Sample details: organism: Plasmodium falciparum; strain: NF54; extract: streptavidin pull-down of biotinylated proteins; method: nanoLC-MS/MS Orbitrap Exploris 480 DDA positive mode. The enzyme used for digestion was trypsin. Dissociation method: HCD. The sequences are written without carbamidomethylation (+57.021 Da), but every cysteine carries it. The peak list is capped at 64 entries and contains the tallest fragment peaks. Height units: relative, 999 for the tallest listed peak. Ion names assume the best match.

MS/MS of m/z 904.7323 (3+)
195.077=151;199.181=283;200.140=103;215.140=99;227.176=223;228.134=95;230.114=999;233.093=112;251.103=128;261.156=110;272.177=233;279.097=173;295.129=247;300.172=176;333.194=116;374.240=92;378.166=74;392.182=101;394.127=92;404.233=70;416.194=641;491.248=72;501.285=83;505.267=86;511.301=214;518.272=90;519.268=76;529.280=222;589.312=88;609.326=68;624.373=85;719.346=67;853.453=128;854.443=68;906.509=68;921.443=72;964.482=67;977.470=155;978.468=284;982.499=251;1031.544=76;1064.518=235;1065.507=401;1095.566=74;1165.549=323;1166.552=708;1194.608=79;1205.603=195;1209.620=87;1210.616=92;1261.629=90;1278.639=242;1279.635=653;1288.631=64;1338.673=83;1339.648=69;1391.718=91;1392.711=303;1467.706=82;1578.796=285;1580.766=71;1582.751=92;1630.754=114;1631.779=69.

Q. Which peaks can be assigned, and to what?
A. a2 251.103; y2 261.156; b2 279.097; y3 374.240; b3 394.127; y4 511.301; y5 624.373; y7 853.453; y8-18 964.482; y8 982.499; y9 1095.566; y10 1209.620; y10 iso1 1210.616; y11 1338.673; y12 1467.706; y13 1630.754

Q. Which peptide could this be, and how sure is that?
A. YDDTDNINMYEENIENDIHLNK
Confidence in the match: 0.99

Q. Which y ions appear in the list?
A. y2, y3, y4, y5, y7, y8, y9, y10, y11, y12 and y13.

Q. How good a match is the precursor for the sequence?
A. Expected m/z 904.7292; deviation +3.5 ppm.

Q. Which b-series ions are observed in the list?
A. b2 and b3.